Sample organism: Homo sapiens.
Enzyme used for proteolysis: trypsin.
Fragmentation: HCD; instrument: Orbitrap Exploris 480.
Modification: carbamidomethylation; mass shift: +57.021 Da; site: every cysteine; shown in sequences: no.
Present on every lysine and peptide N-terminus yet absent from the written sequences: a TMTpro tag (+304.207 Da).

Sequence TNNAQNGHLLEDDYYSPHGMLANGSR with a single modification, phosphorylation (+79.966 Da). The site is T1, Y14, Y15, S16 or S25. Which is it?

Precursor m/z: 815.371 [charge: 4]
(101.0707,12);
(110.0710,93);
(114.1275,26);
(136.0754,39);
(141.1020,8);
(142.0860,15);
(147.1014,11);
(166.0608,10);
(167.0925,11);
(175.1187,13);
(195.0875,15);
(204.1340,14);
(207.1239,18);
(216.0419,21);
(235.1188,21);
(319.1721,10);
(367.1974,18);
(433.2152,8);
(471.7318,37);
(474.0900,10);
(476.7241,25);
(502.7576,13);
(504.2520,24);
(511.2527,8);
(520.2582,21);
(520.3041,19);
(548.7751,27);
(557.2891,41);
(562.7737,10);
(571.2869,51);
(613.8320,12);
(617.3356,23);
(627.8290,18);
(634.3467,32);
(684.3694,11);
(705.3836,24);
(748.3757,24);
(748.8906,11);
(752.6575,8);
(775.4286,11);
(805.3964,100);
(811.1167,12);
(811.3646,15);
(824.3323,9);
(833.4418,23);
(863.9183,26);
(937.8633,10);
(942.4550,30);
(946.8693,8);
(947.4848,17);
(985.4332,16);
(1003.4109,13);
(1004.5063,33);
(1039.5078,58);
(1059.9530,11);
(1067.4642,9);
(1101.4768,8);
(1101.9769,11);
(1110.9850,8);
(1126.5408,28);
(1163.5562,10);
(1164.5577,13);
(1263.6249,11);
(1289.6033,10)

The ion evidence from b14++ at 985.4332 and y12+ at 1289.6033 matches a modified Y14 and not a modification on Y15. Ion evidence (b14++ at 985.4332, y11+ at 1126.5408 and y12+ at 1289.6033) fits Y14, not S16. Y14 fits y9++ at 471.7318, y8+ at 805.3964 and y10+ at 1039.5078; the alternative, S25, fails to. It is on Y14, making the peptide TNNAQNGHLLEDDY[Phospho]YSPHGMLANGSR.

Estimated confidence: almost certain, 98%
Interpreted peaks: 101.0707: imm. Q, 110.0710: imm. H, 136.0754: imm. Y, 167.0925: int GH-CO, 175.1187: y1+, 195.0875: int GH, 207.1239: int PH-CO, 216.0419: imm. Y(ph), 235.1188: int PH, 319.1721: y3+, 433.2152: y4+, 471.7318: y9++, 474.0900: int DDY[Phospho], 504.2520: y5+, 511.2527: y10-H2O++, 520.2582: y10++, 520.3041: b2+, 562.7737: b8-NH3++, 571.2869: b8++, 617.3356: y6+, 627.8290: b9++, 634.3467: b3+, 684.3694: b10++, 705.3836: b4+, 748.3757: y7+, 748.8906: b11++, 805.3964: y8+, 811.1167: p-NH3++++, 811.3646: p-NH3++++ M+1, 824.3323: y14++, 833.4418: b5+, 863.9183: b13++, 937.8633: y16-NH3++, 942.4550: y9+, 947.4848: b6+, 985.4332: b14++, 1004.5063: b7+, 1039.5078: y10+, 1101.4768: b16-H2O++, 1101.9769: b16-NH3++, 1126.5408: y11+, 1289.6033: y12+